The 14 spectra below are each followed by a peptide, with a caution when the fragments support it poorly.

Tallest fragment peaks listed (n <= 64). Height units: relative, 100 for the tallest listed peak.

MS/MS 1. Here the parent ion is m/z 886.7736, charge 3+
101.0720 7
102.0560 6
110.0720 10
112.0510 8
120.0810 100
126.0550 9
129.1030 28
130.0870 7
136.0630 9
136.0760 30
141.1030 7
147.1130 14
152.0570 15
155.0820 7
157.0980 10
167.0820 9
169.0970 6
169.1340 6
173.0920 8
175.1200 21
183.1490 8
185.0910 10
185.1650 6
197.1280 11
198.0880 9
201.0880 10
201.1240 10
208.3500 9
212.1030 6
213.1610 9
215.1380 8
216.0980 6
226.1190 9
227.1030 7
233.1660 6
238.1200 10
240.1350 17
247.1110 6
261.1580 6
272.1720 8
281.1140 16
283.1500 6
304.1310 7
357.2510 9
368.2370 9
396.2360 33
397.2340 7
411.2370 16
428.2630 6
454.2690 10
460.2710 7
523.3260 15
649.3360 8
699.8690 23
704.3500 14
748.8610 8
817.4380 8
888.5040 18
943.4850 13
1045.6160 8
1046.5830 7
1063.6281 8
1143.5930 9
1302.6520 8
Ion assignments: 147.11 y1, 357.25 y3, 748.86 y14^2, 704.35 b6, 817.44 b7, 129.10 y1-H2O, 130.09 y1-NH3, 523.33 y5-H3PO4, 699.87 y14-H3PO4^2, 283.15 b3-H3PO4, 396.24 b4-H3PO4, 943.49 b9-H2O, 1063.63 b11-H3PO4, 1143.59 b11-H2O, 136.08 immonium Y
Candidate: RGS[Phospho]IPLLGSISPPSAYTSATPS[Phospho]PIK via the M+1 peak
Certainty: favoured
Close rivals: RGS[Phospho]IPLLGSISPPSAYTSAT[Phospho]PSPIK via the M+1 peak (outside chance)
Same sequence; the site is what is uncertain.
Neutral mass: 2657.299 Da (M+1 peak)

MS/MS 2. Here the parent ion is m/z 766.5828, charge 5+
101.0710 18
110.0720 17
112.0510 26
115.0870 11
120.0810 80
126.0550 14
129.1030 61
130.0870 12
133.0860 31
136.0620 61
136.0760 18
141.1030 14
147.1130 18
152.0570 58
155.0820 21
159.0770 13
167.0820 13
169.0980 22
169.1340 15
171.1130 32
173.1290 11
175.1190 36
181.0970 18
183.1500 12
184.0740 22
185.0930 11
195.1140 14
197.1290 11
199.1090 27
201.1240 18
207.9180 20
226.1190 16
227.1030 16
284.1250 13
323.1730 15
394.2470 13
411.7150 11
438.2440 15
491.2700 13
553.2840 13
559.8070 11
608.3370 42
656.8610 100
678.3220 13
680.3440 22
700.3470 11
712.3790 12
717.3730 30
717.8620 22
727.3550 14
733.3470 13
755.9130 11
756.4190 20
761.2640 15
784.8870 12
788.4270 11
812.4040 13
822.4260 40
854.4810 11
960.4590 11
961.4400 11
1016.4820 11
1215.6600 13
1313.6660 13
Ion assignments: 175.12 y1, 553.28 y5, 822.43 y8, 411.72 y8^2, 559.81 y11^2, 1215.66 y12, 608.34 y12^2, 656.86 y13^2, 438.24 y13^3, 755.91 y15^2, 155.08 b2, 323.17 b4-H3PO4, 788.43 b9-H3PO4, 784.89 b15-H2O^2, 394.25 PPAK internal, 101.07 immonium Q, 110.07 immonium H, 756.42 y15^2 13C
Candidate: GPVS[Phospho]PAPSIQQQSKTPPVVAST[Phospho]PTPPPAKPTAPSHGR via the M+1 peak
Certainty: outside chance
Close rivals: GPVS[Phospho]PAPSIQQQSKT[Phospho]PPVVASTPTPPPAKPTAPSHGR via the M+1 peak (outside chance); GPVS[Phospho]PAPSIQQQSKTPPVVAS[Phospho]TPTPPPAKPTAPSHGR via the M+1 peak (outside chance); GPVS[Phospho]PAPSIQQQS[Phospho]KTPPVVASTPTPPPAKPTAPSHGR via the M+1 peak (outside chance)
Same sequence; the site is what is uncertain.
Neutral mass: 3827.878 Da (M+1 peak)

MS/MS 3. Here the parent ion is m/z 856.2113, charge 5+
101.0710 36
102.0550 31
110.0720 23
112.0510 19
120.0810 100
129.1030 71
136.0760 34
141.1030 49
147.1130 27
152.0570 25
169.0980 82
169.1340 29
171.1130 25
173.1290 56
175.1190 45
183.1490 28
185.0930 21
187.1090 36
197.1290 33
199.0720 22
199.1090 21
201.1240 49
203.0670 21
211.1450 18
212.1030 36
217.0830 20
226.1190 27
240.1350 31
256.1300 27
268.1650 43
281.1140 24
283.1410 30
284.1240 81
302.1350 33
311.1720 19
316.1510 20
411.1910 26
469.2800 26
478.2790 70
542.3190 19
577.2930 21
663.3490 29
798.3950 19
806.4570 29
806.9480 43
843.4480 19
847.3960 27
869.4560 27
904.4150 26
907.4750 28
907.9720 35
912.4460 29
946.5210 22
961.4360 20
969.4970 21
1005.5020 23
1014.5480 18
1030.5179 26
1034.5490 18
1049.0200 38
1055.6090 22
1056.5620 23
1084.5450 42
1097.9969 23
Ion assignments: 147.11 y1, 478.28 y4, 577.29 y10^2, 187.11 b2, 129.10 y1-H2O, 1055.61 y10-H3PO4, 169.10 b2-H2O, 268.17 b3-H2O, 101.07 immonium Q, 102.06 immonium E, 110.07 immonium H
Candidate: VSVSSAQSSALSLQSISESEEPTNSKEEETPAVQLS[Phospho]PPHK via the M+2 peak
Certainty: outside chance
Close rivals: VSVSSAQSS[Phospho]ALSLQSISESEEPTNSKEEETPAVQLSPPHK via the M+2 peak (outside chance); VSVSSAQS[Phospho]SALSLQSISESEEPTNSKEEETPAVQLSPPHK via the M+2 peak (outside chance); VSVSSAQSSALS[Phospho]LQSISESEEPTNSKEEETPAVQLSPPHK via the M+2 peak (outside chance)
Same sequence; the site is what is uncertain.
Neutral mass: 4276.020 Da (M+2 peak)

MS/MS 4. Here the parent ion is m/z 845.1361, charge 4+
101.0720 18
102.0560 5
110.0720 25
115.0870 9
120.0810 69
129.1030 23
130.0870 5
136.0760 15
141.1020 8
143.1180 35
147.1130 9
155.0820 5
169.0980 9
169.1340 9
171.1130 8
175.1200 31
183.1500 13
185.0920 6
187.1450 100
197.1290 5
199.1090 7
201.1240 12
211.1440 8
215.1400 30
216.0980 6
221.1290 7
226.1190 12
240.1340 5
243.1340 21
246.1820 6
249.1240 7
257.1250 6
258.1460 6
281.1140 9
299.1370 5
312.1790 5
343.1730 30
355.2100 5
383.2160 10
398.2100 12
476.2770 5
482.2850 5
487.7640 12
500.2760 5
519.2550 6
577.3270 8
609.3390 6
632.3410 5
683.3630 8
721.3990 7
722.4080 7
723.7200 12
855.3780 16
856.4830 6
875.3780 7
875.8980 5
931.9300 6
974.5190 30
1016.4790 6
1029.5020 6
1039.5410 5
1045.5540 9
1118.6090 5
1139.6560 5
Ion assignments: 175.12 y1, 312.18 y2, 383.22 y3, 482.29 y4, 683.36 y6, 215.14 b2, 1039.54 y10-H3PO4, 197.13 b2-H2O, 187.15 a2, 240.13 SVA-H2O internal, 258.15 SVA internal, 355.21 PTR internal, 101.07 immonium Q, 102.06 immonium E, 110.07 immonium H, 136.08 immonium Y
Candidate: TIPTRPC[Carbamidomethyl]QDPTSNETHQLYS[Phospho]TSVNSVAHR via the M+1 peak
Certainty: outside chance
Close rivals: TIPTRPC[Carbamidomethyl]QDPTSNETHQLYSTS[Phospho]VNSVAHR via the M+1 peak (outside chance); TIPTRPC[Carbamidomethyl]QDPTSNETHQLYST[Phospho]SVNSVAHR via the M+1 peak (outside chance); TIPT[Phospho]RPC[Carbamidomethyl]QDPTSN[Deamidated]ETHQLYSTSVNSVAHR (outside chance)
Neutral mass: 3376.515 Da (M+1 peak)

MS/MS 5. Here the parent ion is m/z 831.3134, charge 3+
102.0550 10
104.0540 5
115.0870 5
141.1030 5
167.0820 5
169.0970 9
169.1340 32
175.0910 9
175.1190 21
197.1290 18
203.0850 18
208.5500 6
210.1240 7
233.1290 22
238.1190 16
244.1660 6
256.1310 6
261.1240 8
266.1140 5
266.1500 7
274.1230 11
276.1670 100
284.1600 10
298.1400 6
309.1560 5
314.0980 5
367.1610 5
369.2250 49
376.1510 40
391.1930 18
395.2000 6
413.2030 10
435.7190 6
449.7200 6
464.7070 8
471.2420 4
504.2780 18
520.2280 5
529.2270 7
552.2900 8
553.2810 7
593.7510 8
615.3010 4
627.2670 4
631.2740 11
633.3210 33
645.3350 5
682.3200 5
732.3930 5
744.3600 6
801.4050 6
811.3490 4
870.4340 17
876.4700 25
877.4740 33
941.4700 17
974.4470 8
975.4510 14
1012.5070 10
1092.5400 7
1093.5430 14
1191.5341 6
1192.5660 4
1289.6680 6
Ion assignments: 175.12 y1, 276.17 y2, 391.19 y3, 504.28 y4, 633.32 y5, 732.39 y6, 261.12 b2, 376.15 b3, 631.27 b6, 744.36 b7, 801.41 y7-H3PO4, 520.23 y9-H3PO4^2, 233.13 a2, 238.12 PSA-H2O internal, 256.13 PSA internal, 102.06 immonium E
Candidate: PYDPSALS[Phospho]DEEAAS[Phospho]S[Phospho]VELDTR
Certainty: probable
Modified residues: phosphorylation on S8, phosphorylation on S14 and phosphorylation on S15
Chemical formula: C94H149N24O49P3
Calculated monoisotopic mass: 2490.9118 Da
Error: +2.6 ppm
Share of listed intensity explained: 40%
Bonds covered: 10 of 20
Neutral mass: 2490.918 Da

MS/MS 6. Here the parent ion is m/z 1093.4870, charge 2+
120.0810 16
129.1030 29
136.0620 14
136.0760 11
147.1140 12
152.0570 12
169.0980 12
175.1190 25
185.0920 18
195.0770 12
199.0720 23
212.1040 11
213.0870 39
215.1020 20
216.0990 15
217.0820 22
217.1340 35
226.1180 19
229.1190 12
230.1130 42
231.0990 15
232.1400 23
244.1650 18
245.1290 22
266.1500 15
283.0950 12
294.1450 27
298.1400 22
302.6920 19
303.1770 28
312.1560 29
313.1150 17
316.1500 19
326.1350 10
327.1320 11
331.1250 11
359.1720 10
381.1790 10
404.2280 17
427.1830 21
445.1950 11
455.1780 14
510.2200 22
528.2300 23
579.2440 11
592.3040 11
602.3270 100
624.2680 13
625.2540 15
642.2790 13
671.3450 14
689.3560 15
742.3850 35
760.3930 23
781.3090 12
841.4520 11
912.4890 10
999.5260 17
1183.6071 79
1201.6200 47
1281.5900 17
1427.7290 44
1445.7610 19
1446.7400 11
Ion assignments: 175.12 y1, 232.14 y2, 303.18 y3, 404.23 y4, 602.33 y6, 1281.59 y13, 231.10 b2, 445.20 b4, 671.35 y7-H3PO4, 742.39 y8-H3PO4, 841.45 y9-H3PO4, 912.49 y10-H3PO4, 999.53 y11-H3PO4, 1183.61 y13-H3PO4, 592.30 y13-H3PO4^2, 1427.73 y15-H3PO4, 213.09 b2-H2O, 312.16 b3-H2O, 427.18 b4-H2O, 528.23 b5-H2O, 642.28 b6-H2O, 185.09 PS internal, 199.07 DT-H2O internal, 212.10 NP internal, 215.10 VD internal, 216.10 TN internal, 217.08 DT internal, 217.13 PF-CO internal, 230.11 TAG internal, 245.13 PF internal, 298.14 TVD-H2O internal, 313.12 DTN-H2O internal, 316.15 TVD internal, 331.13 DTN internal, 359.17 NPF internal, 120.08 immonium F
Candidate: ETVDTNPFPSSAVAS[Phospho]PTTAGR via the M+1 peak
Certainty: probable
Modified residues: phosphorylation on S15
Chemical formula: C89H142N25O37P
Calculated monoisotopic mass: 2183.9736 Da
Share of listed intensity explained: 66%
Bonds covered: 8 of 20
Neutral mass: 2184.959 Da (M+1 peak)

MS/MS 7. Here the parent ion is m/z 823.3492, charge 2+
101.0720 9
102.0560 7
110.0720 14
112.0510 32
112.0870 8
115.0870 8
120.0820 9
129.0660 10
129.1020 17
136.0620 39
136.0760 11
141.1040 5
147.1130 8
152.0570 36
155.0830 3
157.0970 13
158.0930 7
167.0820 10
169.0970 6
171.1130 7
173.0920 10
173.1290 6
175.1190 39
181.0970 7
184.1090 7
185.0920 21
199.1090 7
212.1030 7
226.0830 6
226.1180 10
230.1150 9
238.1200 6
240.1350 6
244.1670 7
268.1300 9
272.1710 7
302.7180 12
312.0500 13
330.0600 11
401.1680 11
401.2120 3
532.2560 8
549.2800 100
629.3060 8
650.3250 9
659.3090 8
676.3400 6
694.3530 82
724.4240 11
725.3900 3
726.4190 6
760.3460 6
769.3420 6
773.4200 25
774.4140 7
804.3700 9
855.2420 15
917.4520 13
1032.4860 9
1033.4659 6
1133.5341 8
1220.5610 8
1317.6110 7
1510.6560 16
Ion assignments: 175.12 y1, 549.28 y4, 129.07 b2, 230.12 b3, 158.09 y1-NH3, 532.26 y4-NH3, 804.37 y7-H3PO4, 917.45 y8-H3PO4, 1032.49 y9-H3PO4, 1133.53 y10-H3PO4, 1220.56 y11-H3PO4, 1317.61 y12-H3PO4, 659.31 y12-H3PO4^2, 212.10 b3-H2O, 101.07 a2, 401.17 PSTD internal, 112.09 immonium R-NH3, 136.08 immonium Y
Candidate: GATPSTDLS[Phospho]ADPYNR via the M+1 peak
Certainty: favoured
Neutral mass: 1644.684 Da (M+1 peak)

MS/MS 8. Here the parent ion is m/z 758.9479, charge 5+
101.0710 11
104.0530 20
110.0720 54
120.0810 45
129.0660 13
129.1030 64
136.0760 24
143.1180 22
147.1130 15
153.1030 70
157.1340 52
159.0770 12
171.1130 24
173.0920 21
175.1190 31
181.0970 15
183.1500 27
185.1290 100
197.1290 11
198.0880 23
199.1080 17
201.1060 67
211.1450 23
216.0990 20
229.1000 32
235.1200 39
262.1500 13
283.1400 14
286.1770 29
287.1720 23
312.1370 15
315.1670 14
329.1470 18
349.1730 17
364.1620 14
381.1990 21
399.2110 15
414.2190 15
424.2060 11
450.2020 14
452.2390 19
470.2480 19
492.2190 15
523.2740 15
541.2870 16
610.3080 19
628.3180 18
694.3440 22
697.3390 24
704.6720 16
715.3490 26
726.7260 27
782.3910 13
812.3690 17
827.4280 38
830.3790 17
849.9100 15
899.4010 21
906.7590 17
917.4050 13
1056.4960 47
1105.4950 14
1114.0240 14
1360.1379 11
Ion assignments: 175.12 y1, 262.15 y2, 399.21 y3, 470.25 y4, 541.29 y5, 181.10 y5^3, 628.32 y6, 715.35 y7, 830.38 y8, 185.13 b2, 286.18 b3, 381.20 y3-H2O, 452.24 y4-H2O, 523.27 y5-H2O, 610.31 y6-H2O, 697.34 y7-H2O, 349.17 y7-H2O^2, 812.37 y8-H2O, 899.40 y9-H3PO4, 450.20 y9-H3PO4^2, 1114.02 y24-H3PO4^2, 157.13 a2, 129.07 AG internal, 159.08 SA internal, 171.11 TP-CO internal, 173.09 AT internal, 183.15 IP-CO internal, 198.09 ASG-H2O internal, 199.11 TP internal, 201.11 PM-CO internal, 211.15 IP internal, 216.10 ASG internal, 229.10 PM internal, 235.12 PH internal, 364.16 PHE internal, 492.22 PHEQ internal, 101.07 immonium Q, 104.05 immonium M, 110.07 immonium H, 136.08 immonium Y
Candidate: LATPMGSTTIPHEQPAGRPGAQGYSASGAS[Phospho]DSSAAHSR via the M+2 peak
Certainty: outside chance
Close rivals: LATPMGSTTIPHEQPAGRPGAQGYSAS[Phospho]GASDSSAAHSR via the M+2 peak (outside chance); LATPMGSTTIPHEQPAGRPGAQGYS[Phospho]ASGASDSSAAHSR via the M+2 peak (outside chance); LATPMGSTTIPHEQPAGRPGAQGYSASGASDS[Phospho]SAAHSR via the M+2 peak (outside chance)
Same sequence; the site is what is uncertain.
Neutral mass: 3789.703 Da (M+2 peak)

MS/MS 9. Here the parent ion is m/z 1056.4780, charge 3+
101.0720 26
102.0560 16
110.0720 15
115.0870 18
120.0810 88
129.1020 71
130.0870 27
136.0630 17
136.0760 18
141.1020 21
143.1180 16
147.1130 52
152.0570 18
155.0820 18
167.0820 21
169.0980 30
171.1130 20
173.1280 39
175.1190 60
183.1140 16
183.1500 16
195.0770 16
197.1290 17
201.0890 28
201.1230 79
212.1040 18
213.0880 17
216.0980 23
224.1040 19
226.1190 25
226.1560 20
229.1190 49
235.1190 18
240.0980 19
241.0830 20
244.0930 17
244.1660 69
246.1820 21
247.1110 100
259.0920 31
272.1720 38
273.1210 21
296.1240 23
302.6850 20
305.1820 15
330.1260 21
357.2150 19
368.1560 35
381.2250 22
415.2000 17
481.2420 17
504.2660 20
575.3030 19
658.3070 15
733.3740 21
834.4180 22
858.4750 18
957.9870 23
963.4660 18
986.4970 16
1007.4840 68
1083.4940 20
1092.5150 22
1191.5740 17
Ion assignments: 147.11 y1, 246.18 y2, 504.27 y4, 575.30 y5, 733.37 y7, 834.42 y8, 963.47 y9, 1092.52 y10, 1191.57 y11, 201.12 b2, 658.31 b6, 129.10 y1-H2O, 130.09 y1-NH3, 357.22 y3-H2O, 183.11 b2-H2O, 173.13 a2, 101.07 immonium Q, 102.06 immonium E, 120.08 immonium F
Candidate: TVEEAQT[Phospho]VETSAAEETFAVEETSAAEEVK via the M+2 peak
Certainty: uncertain
Close rivals: TVEEAQTVETSAAEET[Phospho]FAVEETSAAEEVK via the M+2 peak (outside chance); TVEEAQTVETS[Phospho]AAEETFAVEETSAAEEVK via the M+2 peak (outside chance); TVEEAQTVET[Phospho]SAAEETFAVEETSAAEEVK via the M+2 peak (outside chance)
Same sequence; the site is what is uncertain.
Neutral mass: 3166.412 Da (M+2 peak)

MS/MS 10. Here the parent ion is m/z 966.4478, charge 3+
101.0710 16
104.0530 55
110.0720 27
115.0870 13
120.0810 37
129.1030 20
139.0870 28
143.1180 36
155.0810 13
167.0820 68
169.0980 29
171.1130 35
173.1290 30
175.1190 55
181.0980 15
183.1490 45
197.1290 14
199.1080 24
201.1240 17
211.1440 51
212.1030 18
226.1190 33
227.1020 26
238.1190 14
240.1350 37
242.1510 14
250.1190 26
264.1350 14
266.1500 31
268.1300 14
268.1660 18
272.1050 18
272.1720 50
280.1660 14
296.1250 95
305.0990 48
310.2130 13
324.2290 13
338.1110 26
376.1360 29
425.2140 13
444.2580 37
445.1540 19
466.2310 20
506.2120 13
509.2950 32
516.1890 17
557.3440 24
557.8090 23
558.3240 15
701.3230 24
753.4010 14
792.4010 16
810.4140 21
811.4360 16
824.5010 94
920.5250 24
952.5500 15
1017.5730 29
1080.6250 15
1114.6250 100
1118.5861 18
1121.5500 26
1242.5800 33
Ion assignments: 175.12 y1, 920.53 y8, 1017.57 y9, 509.30 y9^2, 1114.63 y10, 171.11 b2, 338.11 b3, 810.41 y15-H3PO4^2, 240.14 b3-H3PO4, 466.23 b5-H3PO4, 143.12 a2, 324.23 PLL internal, 104.05 immonium M, 110.07 immonium H, 120.08 immonium F
Candidate: AVS[Phospho]PEPLLYEHGPMT[Phospho]PPPTTVSFIR via the M+1 peak
Certainty: probable
Modified residues: phosphorylation on S3 and phosphorylation on T15
Chemical formula: C126H196N30O42P2S
Calculated monoisotopic mass: 2895.3319 Da
Share of listed intensity explained: 30%
Bonds covered: 6 of 24
Neutral mass: 2896.322 Da (M+1 peak)

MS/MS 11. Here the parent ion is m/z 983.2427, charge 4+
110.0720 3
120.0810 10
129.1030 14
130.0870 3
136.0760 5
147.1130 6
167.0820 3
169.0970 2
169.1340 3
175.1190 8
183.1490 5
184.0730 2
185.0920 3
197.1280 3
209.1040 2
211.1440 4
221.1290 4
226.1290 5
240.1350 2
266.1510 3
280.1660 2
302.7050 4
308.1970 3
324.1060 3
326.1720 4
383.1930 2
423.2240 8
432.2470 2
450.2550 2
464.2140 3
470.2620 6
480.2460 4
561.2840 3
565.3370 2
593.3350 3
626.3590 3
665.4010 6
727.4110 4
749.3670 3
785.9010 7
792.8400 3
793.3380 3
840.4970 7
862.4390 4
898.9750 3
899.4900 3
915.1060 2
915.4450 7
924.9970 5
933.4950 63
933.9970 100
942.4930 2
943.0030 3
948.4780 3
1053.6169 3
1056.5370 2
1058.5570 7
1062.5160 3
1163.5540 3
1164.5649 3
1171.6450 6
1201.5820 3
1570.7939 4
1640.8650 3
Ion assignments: 147.11 y1, 470.26 y4, 626.36 y5, 727.41 y6, 840.50 y7, 1053.62 y9, 211.14 b2, 1058.56 b10, 1171.65 b11, 129.10 y1-H2O, 130.09 y1-NH3, 183.15 a2, 136.08 immonium Y
Candidate: IPVPSIYSSNLPPIDGISS[Phospho]PVEPSSM[Oxidation]DNVLTRPPEK via the M+1 peak
Certainty: uncertain
Close rivals: IPVPSIYSSNLPPIDGIS[Phospho]SPVEPSSM[Oxidation]DNVLTRPPEK via the M+1 peak (outside chance); IPVPSIYSSNLPPIDGISSPVEPSS[Phospho]M[Oxidation]DNVLTRPPEK via the M+1 peak (outside chance); IPVPSIYSSNLPPIDGISSPVEPS[Phospho]SM[Oxidation]DNVLTRPPEK via the M+1 peak (outside chance)
Same sequence; the site is what is uncertain.
Neutral mass: 3928.942 Da (M+1 peak)

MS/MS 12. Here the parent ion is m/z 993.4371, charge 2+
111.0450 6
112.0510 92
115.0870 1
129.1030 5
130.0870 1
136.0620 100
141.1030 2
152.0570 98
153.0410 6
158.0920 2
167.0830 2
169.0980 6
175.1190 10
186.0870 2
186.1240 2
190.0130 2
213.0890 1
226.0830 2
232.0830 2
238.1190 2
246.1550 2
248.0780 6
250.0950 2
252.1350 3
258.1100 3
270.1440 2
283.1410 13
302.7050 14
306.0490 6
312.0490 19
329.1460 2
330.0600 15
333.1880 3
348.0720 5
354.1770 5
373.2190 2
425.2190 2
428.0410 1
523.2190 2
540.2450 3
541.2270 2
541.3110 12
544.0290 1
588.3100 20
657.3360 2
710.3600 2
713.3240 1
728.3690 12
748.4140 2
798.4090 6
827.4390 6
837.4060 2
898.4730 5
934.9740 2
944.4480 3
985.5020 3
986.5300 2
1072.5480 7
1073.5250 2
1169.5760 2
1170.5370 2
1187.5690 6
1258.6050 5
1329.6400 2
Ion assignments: 175.12 y1, 246.16 y2, 333.19 y3, 588.31 y6, 158.09 y1-NH3, 657.34 y7-H3PO4, 728.37 y8-H3PO4, 827.44 y9-H3PO4, 898.47 y10-H3PO4, 985.50 y11-H3PO4, 1072.55 y12-H3PO4, 1187.57 y13-H3PO4, 1258.61 y14-H3PO4, 1329.64 y15-H3PO4, 258.11 b3-H2O, 540.25 b6-H2O, 541.23 b6-NH3
Candidate: SSTPANAADSSAVAS[Phospho]PSASAR via the M+1 peak
Certainty: secure
Modified residues: phosphorylation on S15
Chemical formula: C75H126N25O36P
Calculated monoisotopic mass: 1983.8535 Da
Share of listed intensity explained: 16%
Bonds covered: 4 of 20
Neutral mass: 1984.860 Da (M+1 peak)

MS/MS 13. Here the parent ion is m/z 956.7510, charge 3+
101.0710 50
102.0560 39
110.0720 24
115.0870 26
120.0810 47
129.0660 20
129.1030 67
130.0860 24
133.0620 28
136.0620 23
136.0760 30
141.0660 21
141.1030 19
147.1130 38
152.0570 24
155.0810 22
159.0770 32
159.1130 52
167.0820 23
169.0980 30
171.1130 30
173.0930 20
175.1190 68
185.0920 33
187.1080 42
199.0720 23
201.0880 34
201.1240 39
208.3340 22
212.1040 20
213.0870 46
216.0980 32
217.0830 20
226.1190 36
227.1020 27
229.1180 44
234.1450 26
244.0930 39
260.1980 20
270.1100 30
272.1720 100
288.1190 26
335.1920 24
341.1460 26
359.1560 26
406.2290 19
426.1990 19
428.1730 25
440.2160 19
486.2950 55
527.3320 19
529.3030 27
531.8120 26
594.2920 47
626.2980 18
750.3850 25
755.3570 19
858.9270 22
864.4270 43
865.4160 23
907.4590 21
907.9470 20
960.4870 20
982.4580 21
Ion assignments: 147.11 y1, 234.15 y2, 335.19 y3, 406.23 y4, 594.29 y6, 750.39 y8, 864.43 y9, 159.08 b2, 288.12 b3, 359.16 b4, 129.10 y1-H2O, 130.09 y1-NH3, 141.07 b2-H2O, 270.11 b3-H2O, 341.15 b4-H2O, 440.22 b5-H2O, 102.06 immonium E, 120.08 immonium F
Candidate: GTEAVES[Phospho]EALSFGSEEEAVNGVGMATSK via the M+2 peak
Certainty: outside chance
Close rivals: GTEAVESEALS[Phospho]FGSEEEAVNGVGMATSK via the M+2 peak (outside chance); GTEAVESEALSFGS[Phospho]EEEAVNGVGMATSK via the M+2 peak (outside chance)
Same sequence; the site is what is uncertain.
Neutral mass: 2867.231 Da (M+2 peak)

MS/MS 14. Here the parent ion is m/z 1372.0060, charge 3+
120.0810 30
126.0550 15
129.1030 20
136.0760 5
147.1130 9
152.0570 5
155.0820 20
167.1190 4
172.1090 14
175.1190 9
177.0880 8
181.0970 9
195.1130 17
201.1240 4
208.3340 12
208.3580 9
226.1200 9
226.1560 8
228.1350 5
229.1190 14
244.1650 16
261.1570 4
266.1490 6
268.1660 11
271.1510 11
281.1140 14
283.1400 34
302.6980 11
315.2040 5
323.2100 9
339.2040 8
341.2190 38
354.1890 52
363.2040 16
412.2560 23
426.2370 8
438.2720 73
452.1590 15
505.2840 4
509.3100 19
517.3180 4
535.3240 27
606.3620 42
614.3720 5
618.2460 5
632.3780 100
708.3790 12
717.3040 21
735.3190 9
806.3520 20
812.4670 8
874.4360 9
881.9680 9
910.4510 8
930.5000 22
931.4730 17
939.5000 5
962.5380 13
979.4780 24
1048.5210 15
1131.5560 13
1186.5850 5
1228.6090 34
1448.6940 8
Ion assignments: 147.11 y1, 244.17 y2, 341.22 y3, 438.27 y4, 535.32 y5, 268.17 y5^2, 632.38 y6, 910.45 y8, 979.48 y19^2, 271.15 b2, 735.32 b6, 806.35 b7, 1448.69 b13, 129.10 y1-H2O, 226.16 y2-H2O, 323.21 y3-H2O, 812.47 y8-H3PO4, 881.97 y18-H3PO4^2, 930.50 y19-H3PO4^2, 354.19 b3-H3PO4, 618.25 b5-H2O, 717.30 b6-H2O, 708.38 b7-H3PO4, 155.08 PG internal, 167.12 PP-CO internal, 195.11 PP internal, 226.12 QP internal, 266.15 PPA internal, 283.14 PGQ internal, 339.20 PGIA internal, 363.20 PPPA internal, 426.24 PGIAS internal, 120.08 immonium F
Candidate: RNT[Phospho]PSVAPLTSPFPGQPGIASPPPAGPFQQGAPT[Phospho]PPPPPK via the M+1 peak
Certainty: probable
Modified residues: phosphorylation on T3 and phosphorylation on T34
Chemical formula: C182H280N48O57P2
Calculated monoisotopic mass: 4111.9962 Da
Share of listed intensity explained: 65%
Bonds covered: 12 of 39
Neutral mass: 4112.996 Da (M+1 peak)

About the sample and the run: Source organism: Neurospora crassa. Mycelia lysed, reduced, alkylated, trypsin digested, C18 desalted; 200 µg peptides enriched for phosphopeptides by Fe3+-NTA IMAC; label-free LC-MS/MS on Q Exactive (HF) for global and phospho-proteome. Enzyme used for proteolysis: trypsin.